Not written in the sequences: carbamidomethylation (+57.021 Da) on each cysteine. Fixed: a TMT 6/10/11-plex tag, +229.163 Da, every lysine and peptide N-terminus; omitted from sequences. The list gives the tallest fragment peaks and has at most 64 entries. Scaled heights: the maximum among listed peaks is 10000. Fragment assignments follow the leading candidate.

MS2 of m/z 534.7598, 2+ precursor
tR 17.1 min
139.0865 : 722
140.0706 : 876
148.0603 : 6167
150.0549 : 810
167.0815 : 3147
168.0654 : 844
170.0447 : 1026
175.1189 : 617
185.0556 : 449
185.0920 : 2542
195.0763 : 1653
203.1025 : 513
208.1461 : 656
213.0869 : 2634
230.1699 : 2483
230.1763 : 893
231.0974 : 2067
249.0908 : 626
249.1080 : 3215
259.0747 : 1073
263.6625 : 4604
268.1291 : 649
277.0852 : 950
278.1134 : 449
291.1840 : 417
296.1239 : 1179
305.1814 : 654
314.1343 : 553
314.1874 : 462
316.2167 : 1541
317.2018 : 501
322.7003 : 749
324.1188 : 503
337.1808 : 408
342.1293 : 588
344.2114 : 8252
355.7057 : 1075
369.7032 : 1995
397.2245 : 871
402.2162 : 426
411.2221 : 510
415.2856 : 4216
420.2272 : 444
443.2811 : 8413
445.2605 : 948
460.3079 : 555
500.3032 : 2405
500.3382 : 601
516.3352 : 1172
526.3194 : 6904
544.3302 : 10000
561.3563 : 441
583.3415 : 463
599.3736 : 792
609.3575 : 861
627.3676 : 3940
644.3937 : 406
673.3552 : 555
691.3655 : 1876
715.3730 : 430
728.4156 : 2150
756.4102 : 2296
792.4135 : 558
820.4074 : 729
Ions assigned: 148.0603 -> y1 +E, 249.1080 -> y2 +T, 344.2114 -> b1 +N, 443.2811 -> b2 +V, 544.3302 -> b3 +T, 691.3655 -> b4 +M[Oxidation], 820.4074 -> b5 +E, 231.0974 -> y2-H2O, 526.3194 -> b3-H2O, 627.3676 -> b4-CH4SO, 673.3552 -> b4-H2O, 756.4102 -> b5-CH4SO, 316.2167 -> a1, 415.2856 -> a2, 516.3352 -> a3, 792.4135 -> a5, 249.0908 -> int. TM[Oxidation], 259.0747 -> int. M[Oxidation]E-H2O, 277.0852 -> int. M[Oxidation]E, 230.1699 -> cleaved tag
Candidate peptides:
#1 NVTM[Oxidation]ETE (99%)
Modified residues: oxidation on M4 | Formula: C40[13C]4H74N9[15N]O18S | Calculated mass: 1067.5008 Da | Cleavages seen: 6 of 6 | Source protein: Signal recognition particle 9 kDa protein (SRP9, P49458) | Residues: 80-86 | Taxon: Homo sapiens | Precursor neutral mass: 1067.505 Da | Stretches of unproven order: none

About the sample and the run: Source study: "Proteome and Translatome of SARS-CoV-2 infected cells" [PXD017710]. Source organism: Homo sapiens. Conditions of this sample: run type: fraction series; material: cells; fraction: 1. The digesting enzyme was trypsin. Instrument: Q Exactive HF (fragmentation by HCD).